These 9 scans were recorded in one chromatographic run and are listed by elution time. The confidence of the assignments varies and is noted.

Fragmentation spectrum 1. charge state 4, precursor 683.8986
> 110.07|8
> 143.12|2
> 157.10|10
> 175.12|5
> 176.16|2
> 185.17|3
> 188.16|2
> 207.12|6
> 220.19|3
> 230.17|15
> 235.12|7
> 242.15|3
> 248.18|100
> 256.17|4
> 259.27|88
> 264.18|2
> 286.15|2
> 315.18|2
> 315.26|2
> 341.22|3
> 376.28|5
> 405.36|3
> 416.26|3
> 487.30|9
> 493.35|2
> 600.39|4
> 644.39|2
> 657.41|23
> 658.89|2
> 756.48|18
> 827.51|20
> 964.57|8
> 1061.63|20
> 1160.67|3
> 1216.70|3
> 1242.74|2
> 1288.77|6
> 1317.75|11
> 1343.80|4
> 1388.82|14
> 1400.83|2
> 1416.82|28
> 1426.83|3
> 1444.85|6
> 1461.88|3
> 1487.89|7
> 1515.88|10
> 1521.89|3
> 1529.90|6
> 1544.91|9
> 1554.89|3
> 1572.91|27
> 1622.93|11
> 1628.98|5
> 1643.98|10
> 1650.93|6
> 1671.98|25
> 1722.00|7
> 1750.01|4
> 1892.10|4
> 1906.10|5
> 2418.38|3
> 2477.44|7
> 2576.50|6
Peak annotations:
| m/z | ion |
|---|---|
| 175.12 | y1 |
| 416.26 | y4 |
| 487.30 | y5 |
| 600.39 | y6 |
| 657.41 | y7 |
| 756.48 | y8 |
| 827.51 | y9 |
| 964.57 | y10 |
| 1061.63 | y11 |
| 286.15 | y3-NH3 |
| 242.15 | b2-NH3^2 |
| 256.17 | internal ALA |
| 341.22 | internal AVGI |
| 110.07 | H immonium |
| 230.17 | cleaved tag |
Putative peptide: [TMT6plex]-NRIVTGSSPVTTQVPHAVGIALAGR with an M+2 precursor
Chance of being right: 85%

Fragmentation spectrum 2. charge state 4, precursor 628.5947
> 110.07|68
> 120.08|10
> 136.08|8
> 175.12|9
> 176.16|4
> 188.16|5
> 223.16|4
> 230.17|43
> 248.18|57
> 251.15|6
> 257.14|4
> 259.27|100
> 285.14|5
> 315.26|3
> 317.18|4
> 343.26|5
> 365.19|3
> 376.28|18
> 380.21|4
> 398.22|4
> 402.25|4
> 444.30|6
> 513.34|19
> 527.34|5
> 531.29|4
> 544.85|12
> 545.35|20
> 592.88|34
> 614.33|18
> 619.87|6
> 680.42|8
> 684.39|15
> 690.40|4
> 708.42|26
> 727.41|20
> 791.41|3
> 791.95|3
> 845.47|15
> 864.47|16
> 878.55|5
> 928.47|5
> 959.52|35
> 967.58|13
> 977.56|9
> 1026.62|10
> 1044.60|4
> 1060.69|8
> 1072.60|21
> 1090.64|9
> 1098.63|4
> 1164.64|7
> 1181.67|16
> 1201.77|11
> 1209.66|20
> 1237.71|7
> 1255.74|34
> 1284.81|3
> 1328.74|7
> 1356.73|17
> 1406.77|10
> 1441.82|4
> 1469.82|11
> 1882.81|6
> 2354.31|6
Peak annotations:
| m/z | ion |
|---|---|
| 175.12 | y1 |
| 402.25 | y3 |
| 531.29 | y4 |
| 791.41 | y6 |
| 928.47 | y7 |
| 343.26 | b1 |
| 444.30 | b2 |
| 545.35 | b3 |
| 708.42 | b4 |
| 845.47 | b5 |
| 959.52 | b6 |
| 1072.60 | b7 |
| 1209.66 | b8 |
| 1356.73 | b9 |
| 1469.82 | b10 |
| 791.95 | b11^2 |
| 257.14 | y4-H2O^2 |
| 614.33 | y5-CH4SO |
| 727.41 | y6-CH4SO |
| 864.47 | y7-CH4SO |
| 977.56 | y8-CH4SO |
| 1090.64 | y9-CH4SO |
| 1237.71 | y10-CH4SO |
| 527.34 | b3-H2O |
| 690.40 | b4-H2O |
| 315.26 | a1 |
| 680.42 | a4 |
| 1044.60 | a7 |
| 1181.67 | a8 |
| 1328.74 | a9 |
| 1441.82 | a10 |
| 365.19 | internal HNL |
| 398.22 | internal LHF |
| 110.07 | H immonium |
| 120.08 | F immonium |
| 136.08 | Y immonium |
| 230.17 | cleaved tag |
Putative peptide: [TMT6plex]-LTTYHNLHFLLHLM[Oxidation]EQVR with an M+1 precursor
Chance of being right: 99%

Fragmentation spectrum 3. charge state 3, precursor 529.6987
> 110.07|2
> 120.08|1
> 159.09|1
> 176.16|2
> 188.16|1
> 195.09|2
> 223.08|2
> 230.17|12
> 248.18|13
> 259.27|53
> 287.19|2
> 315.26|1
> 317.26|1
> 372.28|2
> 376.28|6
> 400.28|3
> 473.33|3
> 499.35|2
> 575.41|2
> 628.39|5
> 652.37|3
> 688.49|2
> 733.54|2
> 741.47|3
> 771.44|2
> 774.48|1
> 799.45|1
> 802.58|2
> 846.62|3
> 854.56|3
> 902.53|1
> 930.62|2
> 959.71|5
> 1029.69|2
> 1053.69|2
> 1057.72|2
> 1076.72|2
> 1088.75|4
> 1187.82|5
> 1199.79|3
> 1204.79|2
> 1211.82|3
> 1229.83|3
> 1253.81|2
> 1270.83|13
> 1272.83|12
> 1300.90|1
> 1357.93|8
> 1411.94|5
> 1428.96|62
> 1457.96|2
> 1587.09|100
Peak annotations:
| m/z | ion |
|---|---|
| 376.28 | y1 |
| 733.54 | y2 |
| 846.62 | y3 |
| 959.71 | y4 |
| 1088.75 | y5 |
| 1187.82 | y6 |
| 1300.90 | y7 |
| 287.19 | b1 |
| 400.28 | b2 |
| 499.35 | b3 |
| 628.39 | b4 |
| 741.47 | b5 |
| 854.56 | b6 |
| 1211.82 | b7 |
| 372.28 | a2 |
| 1587.09 | parent |
| 230.17 | cleaved tag |
Putative peptide: [TMT6plex]-GIVELLK[TMT6plex]K[TMT6plex]
Chance of being right: 90%

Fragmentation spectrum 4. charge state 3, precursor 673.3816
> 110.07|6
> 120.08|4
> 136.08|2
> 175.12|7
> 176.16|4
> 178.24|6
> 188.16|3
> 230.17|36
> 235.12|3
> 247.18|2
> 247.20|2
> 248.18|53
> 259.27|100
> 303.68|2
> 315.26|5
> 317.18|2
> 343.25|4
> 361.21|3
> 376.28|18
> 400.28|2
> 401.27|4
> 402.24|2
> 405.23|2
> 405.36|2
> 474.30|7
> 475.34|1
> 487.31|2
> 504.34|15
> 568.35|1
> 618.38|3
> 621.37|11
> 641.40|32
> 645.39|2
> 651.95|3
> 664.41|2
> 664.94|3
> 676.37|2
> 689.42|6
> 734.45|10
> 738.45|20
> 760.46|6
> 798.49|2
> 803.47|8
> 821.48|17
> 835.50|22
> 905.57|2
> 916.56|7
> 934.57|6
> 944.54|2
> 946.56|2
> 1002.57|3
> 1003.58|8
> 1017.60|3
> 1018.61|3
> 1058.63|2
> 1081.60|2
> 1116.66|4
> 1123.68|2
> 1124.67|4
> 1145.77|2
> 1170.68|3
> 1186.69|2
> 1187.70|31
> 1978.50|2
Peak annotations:
| m/z | ion |
|---|---|
| 376.28 | y1 |
| 504.34 | y2 |
| 641.40 | y3 |
| 738.45 | y4 |
| 835.50 | y5 |
| 361.21 | b1 |
| 474.30 | b2 |
| 621.37 | b3 |
| 734.45 | b4 |
| 821.48 | b5 |
| 934.57 | b6 |
| 1081.60 | b7 |
| 487.31 | y2-NH3 |
| 803.47 | b5-H2O |
| 916.56 | b6-H2O |
| 1017.60 | b7-CH4SO |
| 110.07 | H immonium |
| 120.08 | F immonium |
| 230.17 | cleaved tag |
| 1018.61 | b7-CH4SO M+1 |
Putative peptide: [TMT6plex]-MLFLSLM[Oxidation]TPPHQK[TMT6plex] with an M+1 precursor
Chance of being right: 99%

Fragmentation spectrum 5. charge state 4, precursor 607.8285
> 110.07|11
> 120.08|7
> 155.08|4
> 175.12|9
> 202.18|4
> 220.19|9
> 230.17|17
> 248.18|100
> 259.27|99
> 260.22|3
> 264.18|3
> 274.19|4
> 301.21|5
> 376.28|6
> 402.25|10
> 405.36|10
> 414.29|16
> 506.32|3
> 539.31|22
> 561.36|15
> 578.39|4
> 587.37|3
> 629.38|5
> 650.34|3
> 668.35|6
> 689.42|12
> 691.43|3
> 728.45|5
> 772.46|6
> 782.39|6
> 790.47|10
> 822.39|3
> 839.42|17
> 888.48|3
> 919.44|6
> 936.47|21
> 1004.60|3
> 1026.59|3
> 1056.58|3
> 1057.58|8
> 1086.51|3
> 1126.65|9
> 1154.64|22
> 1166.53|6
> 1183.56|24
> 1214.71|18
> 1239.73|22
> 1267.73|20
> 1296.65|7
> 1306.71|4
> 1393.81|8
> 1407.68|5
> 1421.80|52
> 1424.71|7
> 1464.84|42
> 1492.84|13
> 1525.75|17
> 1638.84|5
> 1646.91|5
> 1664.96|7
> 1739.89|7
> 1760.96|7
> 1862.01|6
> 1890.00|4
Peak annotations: no ion series assigned
Putative peptide: no peptide assigned

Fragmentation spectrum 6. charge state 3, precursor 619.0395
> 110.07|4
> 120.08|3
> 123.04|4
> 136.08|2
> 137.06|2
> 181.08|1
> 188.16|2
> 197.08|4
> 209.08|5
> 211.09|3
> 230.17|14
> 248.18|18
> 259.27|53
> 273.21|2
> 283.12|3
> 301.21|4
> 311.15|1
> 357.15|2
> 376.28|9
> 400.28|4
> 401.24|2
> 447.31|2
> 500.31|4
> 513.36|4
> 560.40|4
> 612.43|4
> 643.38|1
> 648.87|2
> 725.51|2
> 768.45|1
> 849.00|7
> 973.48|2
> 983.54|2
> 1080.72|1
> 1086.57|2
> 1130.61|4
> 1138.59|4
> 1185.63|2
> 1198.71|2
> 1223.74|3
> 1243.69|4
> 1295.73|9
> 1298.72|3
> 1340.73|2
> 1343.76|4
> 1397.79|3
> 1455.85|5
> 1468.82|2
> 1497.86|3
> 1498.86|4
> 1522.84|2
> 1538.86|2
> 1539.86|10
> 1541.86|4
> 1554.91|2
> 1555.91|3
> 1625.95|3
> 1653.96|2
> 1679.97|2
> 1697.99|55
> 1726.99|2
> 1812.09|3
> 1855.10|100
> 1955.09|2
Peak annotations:
| m/z | ion |
|---|---|
| 376.28 | y1 |
| 447.31 | y2 |
| 560.40 | y3 |
| 983.54 | y8 |
| 1130.61 | y9 |
| 1243.69 | y10 |
| 1455.85 | y12 |
| 1554.91 | y13 |
| 301.21 | b1 |
| 400.28 | b2 |
| 513.36 | b3 |
| 612.43 | b4 |
| 725.51 | b5 |
| 1295.73 | b11 |
| 273.21 | a1 |
| 1855.10 | parent |
| 120.08 | F immonium |
| 230.17 | cleaved tag |
| 1555.91 | y13 M+1 |
Putative peptide: [TMT6plex]-AVIVIFGATGDLAK[TMT6plex] with a sodium ion in place of a proton (+21.982 Da); the site is not settled
Chance of being right: 40%

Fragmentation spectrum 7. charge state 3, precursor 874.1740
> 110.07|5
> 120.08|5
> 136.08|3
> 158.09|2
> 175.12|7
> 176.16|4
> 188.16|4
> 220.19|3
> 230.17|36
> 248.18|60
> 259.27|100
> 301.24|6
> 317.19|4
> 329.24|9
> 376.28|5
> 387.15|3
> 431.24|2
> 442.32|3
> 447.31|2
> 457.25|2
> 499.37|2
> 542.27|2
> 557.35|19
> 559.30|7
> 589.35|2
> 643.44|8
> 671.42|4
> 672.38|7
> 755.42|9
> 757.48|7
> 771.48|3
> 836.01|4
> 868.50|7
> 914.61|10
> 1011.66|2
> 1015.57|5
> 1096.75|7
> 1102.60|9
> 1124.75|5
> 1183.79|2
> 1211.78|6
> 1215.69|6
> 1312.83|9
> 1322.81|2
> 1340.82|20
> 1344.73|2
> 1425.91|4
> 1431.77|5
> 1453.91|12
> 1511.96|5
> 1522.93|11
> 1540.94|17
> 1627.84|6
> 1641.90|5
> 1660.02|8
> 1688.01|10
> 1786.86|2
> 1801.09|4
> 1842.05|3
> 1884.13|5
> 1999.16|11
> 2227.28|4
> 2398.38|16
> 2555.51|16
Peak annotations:
| m/z | ion |
|---|---|
| 175.12 | y1 |
| 317.19 | y3 |
| 431.24 | y5 |
| 559.30 | y7 |
| 672.38 | y8 |
| 329.24 | b1 |
| 442.32 | b2 |
| 557.35 | b3 |
| 914.61 | b4 |
| 1011.66 | b5 |
| 1124.75 | b6 |
| 1211.78 | b7 |
| 1340.82 | b8 |
| 1453.91 | b9 |
| 1540.94 | b10 |
| 1688.01 | b11 |
| 1801.09 | b12 |
| 158.09 | y1-NH3 |
| 542.27 | y7-NH3 |
| 755.42 | y9-CH4SO |
| 868.50 | y10-CH4SO |
| 1015.57 | y11-CH4SO |
| 1102.60 | y12-CH4SO |
| 1215.69 | y13-CH4SO |
| 1344.73 | y14-CH4SO |
| 1431.77 | y15-CH4SO |
| 1641.90 | y17-CH4SO |
| 1999.16 | y18-CH4SO |
| 2227.28 | y20-CH4SO |
| 1322.81 | b8-H2O |
| 1522.93 | b10-H2O |
| 1884.13 | b13-CH4SO |
| 301.24 | a1 |
| 1096.75 | a6 |
| 1183.79 | a7 |
| 1312.83 | a8 |
| 1425.91 | a9 |
| 1660.02 | a11 |
| 120.08 | F immonium |
| 230.17 | cleaved tag |
Putative peptide: [TMT6plex]-VLDK[TMT6plex]PISELSFLM[Oxidation]IGAGGAAR with an M+1 precursor
Chance of being right: 99%

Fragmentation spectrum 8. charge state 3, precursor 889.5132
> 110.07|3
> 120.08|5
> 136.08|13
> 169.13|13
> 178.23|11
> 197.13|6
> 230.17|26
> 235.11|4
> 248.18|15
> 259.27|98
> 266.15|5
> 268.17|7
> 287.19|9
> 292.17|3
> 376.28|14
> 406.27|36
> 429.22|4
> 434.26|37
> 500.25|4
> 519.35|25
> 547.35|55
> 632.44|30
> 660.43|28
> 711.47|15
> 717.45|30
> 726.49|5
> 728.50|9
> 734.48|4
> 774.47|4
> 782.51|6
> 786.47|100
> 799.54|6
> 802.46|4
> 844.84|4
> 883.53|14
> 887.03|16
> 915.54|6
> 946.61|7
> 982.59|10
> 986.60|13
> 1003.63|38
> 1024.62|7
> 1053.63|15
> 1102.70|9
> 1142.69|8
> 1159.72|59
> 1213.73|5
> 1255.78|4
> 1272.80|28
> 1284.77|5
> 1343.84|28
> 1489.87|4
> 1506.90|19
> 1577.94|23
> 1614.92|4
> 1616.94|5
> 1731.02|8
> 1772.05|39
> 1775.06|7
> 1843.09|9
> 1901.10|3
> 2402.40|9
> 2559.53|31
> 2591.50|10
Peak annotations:
| m/z | ion |
|---|---|
| 376.28 | y1 |
| 547.35 | y3 |
| 660.43 | y4 |
| 110.07 | H immonium |
| 230.17 | cleaved tag |
Putative peptide: [TMT6plex]-AIPHLK[TMT6plex]EAEESARN[Deamidated]LGNK[TMT6plex] with an M+1 precursor
Chance of being right: 25%
Next best: [TMT6plex]-AIPHLK[TMT6plex]EAEESARNLGNK[TMT6plex] with an M+2 precursor - 25%; [TMT6plex]-LARGM[Oxidation]TYK[TMT6plex]NAAAGLNLGGGK[TMT6plex] - 15%

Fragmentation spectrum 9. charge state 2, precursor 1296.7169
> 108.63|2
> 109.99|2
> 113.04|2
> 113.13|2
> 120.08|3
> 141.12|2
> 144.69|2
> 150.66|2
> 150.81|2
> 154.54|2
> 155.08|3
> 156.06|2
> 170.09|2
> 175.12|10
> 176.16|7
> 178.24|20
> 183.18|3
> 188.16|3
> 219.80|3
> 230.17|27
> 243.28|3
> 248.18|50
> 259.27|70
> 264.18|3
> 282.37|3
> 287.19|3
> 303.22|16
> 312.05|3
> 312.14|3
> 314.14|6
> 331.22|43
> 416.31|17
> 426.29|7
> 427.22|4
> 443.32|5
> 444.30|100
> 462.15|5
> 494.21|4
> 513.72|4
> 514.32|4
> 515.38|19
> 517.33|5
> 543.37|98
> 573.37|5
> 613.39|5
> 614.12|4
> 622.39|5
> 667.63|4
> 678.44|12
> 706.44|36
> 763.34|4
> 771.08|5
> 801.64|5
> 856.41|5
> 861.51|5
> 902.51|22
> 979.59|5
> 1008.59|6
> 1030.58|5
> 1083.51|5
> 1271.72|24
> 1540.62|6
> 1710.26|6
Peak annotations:
| m/z | ion |
|---|---|
| 175.12 | y1 |
| 573.37 | y5 |
| 902.51 | y8 |
| 1030.58 | y9 |
| 1271.72 | y11 |
| 331.22 | b1 |
| 444.30 | b2 |
| 543.37 | b3 |
| 706.44 | b4 |
| 426.29 | b2-H2O |
| 303.22 | a1 |
| 416.31 | a2 |
| 515.38 | a3 |
| 678.44 | a4 |
| 155.08 | internal PG |
| 314.14 | internal PTD |
| 427.22 | internal PTDL |
| 120.08 | F immonium |
| 230.17 | cleaved tag |
Putative peptide: [TMT6plex]-TLVYPGFPTDLQQPMTALLTR with an M+1 precursor
Chance of being right: 90%

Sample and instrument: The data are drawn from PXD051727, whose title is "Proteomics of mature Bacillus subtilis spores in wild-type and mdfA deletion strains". In terms of species, the sample is from Bacillus subtilis PY79. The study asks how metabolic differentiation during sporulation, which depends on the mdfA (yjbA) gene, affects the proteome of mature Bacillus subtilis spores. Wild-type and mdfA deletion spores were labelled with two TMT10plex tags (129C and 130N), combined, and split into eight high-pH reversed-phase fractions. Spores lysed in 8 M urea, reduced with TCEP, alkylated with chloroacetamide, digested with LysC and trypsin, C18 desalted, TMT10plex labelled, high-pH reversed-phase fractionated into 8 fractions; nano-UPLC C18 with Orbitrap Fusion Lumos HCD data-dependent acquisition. Sample conditions: strain: PY79; material: mature spores; extract: high pH reversed-phase peptide fraction; fraction: 8. The protease here was trypsin.